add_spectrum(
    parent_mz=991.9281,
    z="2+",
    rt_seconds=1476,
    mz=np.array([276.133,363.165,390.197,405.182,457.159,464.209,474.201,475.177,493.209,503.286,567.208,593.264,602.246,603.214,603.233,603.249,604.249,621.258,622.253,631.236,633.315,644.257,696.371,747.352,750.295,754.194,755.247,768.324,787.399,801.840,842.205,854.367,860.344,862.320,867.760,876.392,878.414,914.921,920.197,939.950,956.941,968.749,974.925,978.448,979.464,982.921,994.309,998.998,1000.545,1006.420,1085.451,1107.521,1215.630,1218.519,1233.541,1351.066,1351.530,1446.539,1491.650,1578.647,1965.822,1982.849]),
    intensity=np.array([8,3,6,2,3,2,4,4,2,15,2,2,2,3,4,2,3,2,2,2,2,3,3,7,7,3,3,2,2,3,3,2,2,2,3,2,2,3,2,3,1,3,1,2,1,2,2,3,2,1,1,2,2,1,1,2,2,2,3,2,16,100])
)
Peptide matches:
- FQSEEQ(deam)QQTEDELQDK	98%
Mods: deamidation on Q6 | Elemental formula: C81H123N21O37 | Mass error: +1.4 ppm | Share of listed intensity explained: 63% | Bond coverage: 11 of 15 | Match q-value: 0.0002 | Protein match: Beta-casein (CSN2, P02666) | Residues: 48-63 | Protein's organism: Bos taurus | Neutral mass: 1981.842 Da
Peaks accounted for:
| m/z | ion |
|---|---|
| 390.197 | y(3) |
| 503.286 | y(4) |
| 747.352 | y(6) |
| 876.392 | y(7) |
| 1233.541 | y(10) |
| 1491.650 | y(12) |
| 854.367 | y(14)++ |
| 276.133 | b(2) |
| 363.165 | b(3) |
| 621.258 | b(5) |
| 750.295 | b(6) |
| 1006.420 | b(8) |
| 1351.530 | b(11) |
| 801.840 | y(13)-H2O++ |
| 474.201 | b(4)-H2O |
| 475.177 | b(4)-NH3 |
| 603.233 | b(5)-H2O |
| 860.344 | b(7)-H2O |
| 982.921 | parent-H2O++ |
| 1982.849 | parent |

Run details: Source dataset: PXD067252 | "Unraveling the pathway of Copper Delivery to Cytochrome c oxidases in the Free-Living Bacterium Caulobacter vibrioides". Material from Caulobacter vibrioides NA1000 was analysed. The sample: strain: NA1000; material: whole cells. Protease for the digest: trypsin. Run on timsTOF Pro.